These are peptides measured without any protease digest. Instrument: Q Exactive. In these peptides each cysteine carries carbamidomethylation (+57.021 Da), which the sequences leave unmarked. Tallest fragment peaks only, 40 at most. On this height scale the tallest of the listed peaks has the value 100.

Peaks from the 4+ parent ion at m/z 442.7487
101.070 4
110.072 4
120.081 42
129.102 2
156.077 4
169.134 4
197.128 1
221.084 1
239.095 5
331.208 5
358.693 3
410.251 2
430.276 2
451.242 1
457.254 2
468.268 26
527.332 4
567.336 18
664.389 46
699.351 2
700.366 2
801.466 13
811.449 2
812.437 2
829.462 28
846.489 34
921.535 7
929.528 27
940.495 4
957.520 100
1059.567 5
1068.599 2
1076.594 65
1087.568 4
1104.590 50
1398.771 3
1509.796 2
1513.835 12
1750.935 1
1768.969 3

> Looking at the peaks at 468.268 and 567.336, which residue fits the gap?
The gap amounts to 99.068; the matching residue is valine (V) at residue mass 99.068.

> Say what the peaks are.
957.520  b9
1076.594  a10
1104.590  b10
664.389  y6
120.081  F immonium
829.462  b8
929.528  a9
468.268  y4
567.336  y5
801.466  a8
1513.835  b14
1087.568  b10-NH3
169.134  int. PV-CO
156.077  y1
101.070  Q immonium
110.072  H immonium
940.495  b9-NH3
358.693  b7++
410.251  int. PVGR
812.437  b8-NH3
699.351  b7-NH3
451.242  y4-NH3
197.128  int. PV

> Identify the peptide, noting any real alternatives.
TRSSRAGLQFPVGRVH, 0.99

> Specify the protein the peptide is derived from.
Histone H2A type 1-B (H2ac4, C0HKE1), residues 17 to 32; it is shared, with other genes numbering 3.

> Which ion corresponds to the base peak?
The signal at m/z 957.520 is annotated b9: the first 9 residues (TRSSRAGLQ), charge 1+.

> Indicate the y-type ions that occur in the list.
y1, y4, y5 and y6.